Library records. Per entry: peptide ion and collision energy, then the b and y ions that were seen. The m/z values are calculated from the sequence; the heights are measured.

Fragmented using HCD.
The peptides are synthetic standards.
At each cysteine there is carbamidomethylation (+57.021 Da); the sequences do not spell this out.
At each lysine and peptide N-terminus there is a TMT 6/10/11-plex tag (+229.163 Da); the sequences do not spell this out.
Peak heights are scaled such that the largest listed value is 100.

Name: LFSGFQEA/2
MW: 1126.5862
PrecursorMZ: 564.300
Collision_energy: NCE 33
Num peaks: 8
219.098 5 y2
343.254 7 b1
347.156 2 y3
490.323 8 b2
577.355 9 b3
634.376 100 b4
781.445 62 b5
909.503 29 b6

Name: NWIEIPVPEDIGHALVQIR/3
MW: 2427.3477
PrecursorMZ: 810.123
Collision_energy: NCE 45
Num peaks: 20
175.119 14 y1
288.203 3 y2
344.213 38 b1
416.262 4 y3
418.759 2 y7 2+
447.269 1 y8 2+
515.330 6 y4
530.292 64 b2
628.414 11 y5
643.377 41 b3
699.451 19 y6
772.419 100 b4
836.510 6 y7
885.503 16 b5
893.532 11 y8
982.556 1 b6
1006.616 10 y9
1121.643 3 y10
1250.685 1 y11
1347.738 6 y12

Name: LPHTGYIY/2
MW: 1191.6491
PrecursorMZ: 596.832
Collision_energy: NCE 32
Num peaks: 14
182.081 4 y1
295.165 8 y2
339.710 21 b4 2+
343.254 15 b1
368.221 83 b5 2+
440.307 6 b2
449.753 100 b6 2+
506.295 18 b7 2+
577.366 28 b3
678.414 5 b4
735.435 10 b5
850.409 2 y7
898.498 13 b6
1011.582 2 b7

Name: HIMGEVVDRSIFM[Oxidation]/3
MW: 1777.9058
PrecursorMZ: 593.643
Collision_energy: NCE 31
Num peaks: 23
166.053 78 y1
240.660 11 b2 2+
306.180 8 b3 2+
313.122 55 y2
334.691 29 b4 2+
367.229 61 b1
399.212 100 b5 2+
442.221 4 y7 2+
448.747 23 b6 2+
480.313 70 b2
611.354 24 b3
633.845 10 b9 2+
668.375 17 b4
669.339 10 y5
677.361 34 b10 2+
733.903 59 b11 2+
784.366 38 y6
797.418 55 b5
807.437 43 b12 2+
883.434 54 y7
896.486 10 b6
982.503 15 y8
1168.567 11 y10

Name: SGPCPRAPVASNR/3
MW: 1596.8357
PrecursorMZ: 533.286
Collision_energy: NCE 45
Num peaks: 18
175.119 100 y1
289.162 6 y2
317.202 23 b1
374.224 97 b2
376.194 8 y3
442.734 26 b6 2+
447.231 27 y4
471.276 8 b3
478.253 17 b7 2+
484.275 8 y9 2+
526.779 9 b8 2+
546.299 17 y5
576.313 25 b9 2+
611.832 9 b10 2+
631.307 46 b4
643.352 62 y6
712.369 10 b12 2+
714.389 38 y7

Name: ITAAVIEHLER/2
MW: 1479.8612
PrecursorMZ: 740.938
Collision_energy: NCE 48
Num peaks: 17
175.119 74 y1
304.162 11 y2
343.254 43 b1
417.246 13 y3
444.302 32 b2
515.339 47 b3
554.305 36 y4
586.376 100 b4
683.347 4 y5
685.445 71 b5
796.431 5 y6
798.529 19 b6
895.500 3 y7
927.571 16 b7
966.537 3 y8
1037.574 4 y9
1138.621 7 y10

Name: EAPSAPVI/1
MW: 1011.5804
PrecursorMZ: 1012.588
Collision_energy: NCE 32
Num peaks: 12
231.170 2 y2
328.223 32 y3
359.213 57 b1
399.260 7 y4
430.250 100 b2
527.303 10 b3
583.345 15 y6
614.335 55 b4
654.382 9 y7
685.372 98 b5
782.425 6 b6
881.493 16 b7

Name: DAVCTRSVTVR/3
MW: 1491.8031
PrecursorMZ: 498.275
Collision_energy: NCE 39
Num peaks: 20
175.119 100 y1
274.187 6 y2
345.197 27 b1
359.222 3 y6 2+
375.235 18 y3
409.746 6 y7 2+
416.234 58 b2
466.745 13 b6 2+
474.303 13 y4
489.761 3 y8 2+
510.261 9 b7 2+
515.303 52 b3
539.295 3 y9 2+
559.795 12 b8 2+
561.336 38 y5
574.814 38 y10 2+
610.319 31 b9 2+
659.853 11 b10 2+
675.333 11 b4
776.381 3 b5

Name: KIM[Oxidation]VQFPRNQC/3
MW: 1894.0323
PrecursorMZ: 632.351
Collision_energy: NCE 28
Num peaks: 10
179.048 100 y1
294.218 19 b1 2+
350.760 33 b2 2+
424.277 36 b3 2+
473.812 24 b4 2+
537.841 40 b5 2+
674.304 33 y5
821.372 19 y6
949.431 14 y7
1048.499 10 y8